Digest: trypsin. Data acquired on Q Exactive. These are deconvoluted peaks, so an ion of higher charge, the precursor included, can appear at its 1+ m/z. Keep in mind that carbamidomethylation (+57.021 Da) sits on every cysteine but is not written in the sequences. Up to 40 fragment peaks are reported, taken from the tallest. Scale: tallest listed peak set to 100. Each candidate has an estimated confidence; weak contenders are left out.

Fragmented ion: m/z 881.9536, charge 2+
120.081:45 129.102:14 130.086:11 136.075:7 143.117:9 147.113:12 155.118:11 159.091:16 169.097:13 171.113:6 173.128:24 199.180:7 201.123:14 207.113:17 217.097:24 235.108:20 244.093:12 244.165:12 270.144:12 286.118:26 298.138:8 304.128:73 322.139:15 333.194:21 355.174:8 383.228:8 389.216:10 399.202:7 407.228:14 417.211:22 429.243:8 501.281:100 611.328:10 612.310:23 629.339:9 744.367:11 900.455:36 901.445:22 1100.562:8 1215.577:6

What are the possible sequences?
FSSILDSIGVDQPAWK
Confidence in the match: secure, 99%

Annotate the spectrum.
y4 at 501.281; b3-H2O at 304.128; immonium F at 120.081; y8 at 900.455; SI-CO internal at 173.128; b2-H2O at 217.097; y5-NH3 at 612.310; b4-H2O at 417.211; y2 at 333.194; b2 at 235.108; a2 at 207.113; immonium W at 159.091; b3 at 322.139; y1-H2O at 129.102; SI internal at 201.123; PA internal at 169.097; y1 at 147.113; DQ internal at 244.093; y1-NH3 at 130.086; y6 at 744.367; IG-CO internal at 143.117; y5 at 629.339; y10 at 1100.562; PAW internal at 355.174; IG internal at 171.113